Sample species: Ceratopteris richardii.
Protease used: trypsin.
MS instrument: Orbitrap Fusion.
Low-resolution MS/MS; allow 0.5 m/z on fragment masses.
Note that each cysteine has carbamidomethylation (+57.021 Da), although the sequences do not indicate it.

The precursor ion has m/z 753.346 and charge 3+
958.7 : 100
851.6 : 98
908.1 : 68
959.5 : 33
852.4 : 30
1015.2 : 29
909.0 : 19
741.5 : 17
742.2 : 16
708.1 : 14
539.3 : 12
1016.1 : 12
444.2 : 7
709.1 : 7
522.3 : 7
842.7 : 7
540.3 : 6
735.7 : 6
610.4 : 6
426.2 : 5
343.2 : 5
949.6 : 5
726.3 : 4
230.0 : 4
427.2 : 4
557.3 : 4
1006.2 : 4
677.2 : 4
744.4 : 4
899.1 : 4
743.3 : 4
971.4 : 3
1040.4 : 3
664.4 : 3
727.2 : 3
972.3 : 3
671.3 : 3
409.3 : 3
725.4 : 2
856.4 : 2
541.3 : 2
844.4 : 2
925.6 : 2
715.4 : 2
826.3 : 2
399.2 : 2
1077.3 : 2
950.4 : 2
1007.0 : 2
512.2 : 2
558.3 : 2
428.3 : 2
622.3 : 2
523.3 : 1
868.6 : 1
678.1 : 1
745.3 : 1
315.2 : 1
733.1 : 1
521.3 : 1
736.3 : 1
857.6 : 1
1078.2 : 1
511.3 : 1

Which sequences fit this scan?
1) DNLTLWTSDLQDDGGDDHIK: very high, 99%

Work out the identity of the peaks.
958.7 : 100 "y17²⁺"
851.6 : 98 "y15²⁺"
908.1 : 68 "y16²⁺"
959.5 : 33 "?"
852.4 : 30 "?"
1015.2 : 29 "y18²⁺"
909.0 : 19 "?"
741.5 : 17 "y7"
742.2 : 16 "?"
708.1 : 14 "y13²⁺"
539.3 : 12 "b5-H2O"
1016.1 : 12 "?"
444.2 : 7 "b4"
709.1 : 7 "?"
522.3 : 7 "?"
842.7 : 7 "?"
540.3 : 6 "?"
735.7 : 6 "?"
610.4 : 6 "?"
426.2 : 5 "b4-H2O"
343.2 : 5 "b3"
949.6 : 5 "?"
726.3 : 4 "b6-NH3"
230.0 : 4 "b2"
427.2 : 4 "?"
557.3 : 4 "b5"
1006.2 : 4 "?"
677.2 : 4 "?"
744.4 : 4 "?"
899.1 : 4 "?"
743.3 : 4 "?"
971.4 : 3 "y9"
1040.4 : 3 "?"
664.4 : 3 "y12²⁺"
727.2 : 3 "b6-NH3 isotope"
972.3 : 3 "?"
671.3 : 3 "?"
409.3 : 3 "?"
725.4 : 2 "b6-H2O"
856.4 : 2 "y8"
541.3 : 2 "?"
844.4 : 2 "b7"
925.6 : 2 "?"
715.4 : 2 "?"
826.3 : 2 "?"
399.2 : 2 "?"
1077.3 : 2 "?"
950.4 : 2 "?"
1007.0 : 2 "?"
512.2 : 2 "?"
558.3 : 2 "b5 isotope"
428.3 : 2 "?"
622.3 : 2 "?"
523.3 : 1 "?"
868.6 : 1 "?"
678.1 : 1 "?"
745.3 : 1 "?"
315.2 : 1 "?"
733.1 : 1 "?"
521.3 : 1 "?"
736.3 : 1 "?"
857.6 : 1 "?"
1078.2 : 1 "?"
511.3 : 1 "?"

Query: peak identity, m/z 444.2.
Ion: b4. m/z: 444.2. Corresponds to the first 4 residues (DNLT), charge 1+.